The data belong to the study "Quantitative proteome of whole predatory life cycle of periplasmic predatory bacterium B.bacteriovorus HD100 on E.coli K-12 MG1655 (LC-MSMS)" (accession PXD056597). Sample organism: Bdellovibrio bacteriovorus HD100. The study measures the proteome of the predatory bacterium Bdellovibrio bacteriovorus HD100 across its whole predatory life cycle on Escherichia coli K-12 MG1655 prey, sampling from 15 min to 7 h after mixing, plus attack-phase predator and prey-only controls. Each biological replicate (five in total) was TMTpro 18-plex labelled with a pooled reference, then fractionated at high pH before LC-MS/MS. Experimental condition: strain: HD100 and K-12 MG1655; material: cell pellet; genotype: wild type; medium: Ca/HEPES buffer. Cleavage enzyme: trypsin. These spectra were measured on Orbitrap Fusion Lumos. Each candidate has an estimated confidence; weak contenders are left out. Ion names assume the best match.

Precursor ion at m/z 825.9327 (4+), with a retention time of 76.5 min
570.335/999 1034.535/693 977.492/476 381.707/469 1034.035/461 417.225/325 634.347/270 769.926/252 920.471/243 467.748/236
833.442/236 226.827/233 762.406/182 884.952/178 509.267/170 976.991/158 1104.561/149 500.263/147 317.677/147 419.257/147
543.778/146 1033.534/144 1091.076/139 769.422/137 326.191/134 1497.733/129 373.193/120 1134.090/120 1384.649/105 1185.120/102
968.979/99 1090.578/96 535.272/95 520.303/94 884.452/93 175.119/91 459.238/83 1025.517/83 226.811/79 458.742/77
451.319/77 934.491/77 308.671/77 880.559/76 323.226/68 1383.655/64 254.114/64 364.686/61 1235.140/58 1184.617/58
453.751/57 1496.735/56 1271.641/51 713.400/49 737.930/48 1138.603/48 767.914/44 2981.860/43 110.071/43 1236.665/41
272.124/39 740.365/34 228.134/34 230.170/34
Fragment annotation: 175.119 y(1), 570.335 y(5), 769.422 y(14)++, 884.452 y(16)++, 976.991 y(18)++, 1033.534 y(19)++, 419.257 b(1), 520.303 b(2), 634.347 b(3), 762.406 b(4), 833.442 b(5), 934.491 b(6), 1236.665 y(11)-NH3, 1104.561 b(8)-H2O, 769.926 y(14)++ isotope, 884.952 y(16)++ isotope
Assignment: [TMTpro]-NTNQATTSILNADDNAVVELARDPAVQR (probable)
Chemical formula: C131[13C]7H231N41[15N]2O50; Calculated mass: 3299.7030 Da; Cleavages seen: 12 of 27; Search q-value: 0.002; Measured neutral mass: 3299.702 Da; Residues whose order the peaks leave open: T7-I9, N11-A12, N15-D23, P24-Q27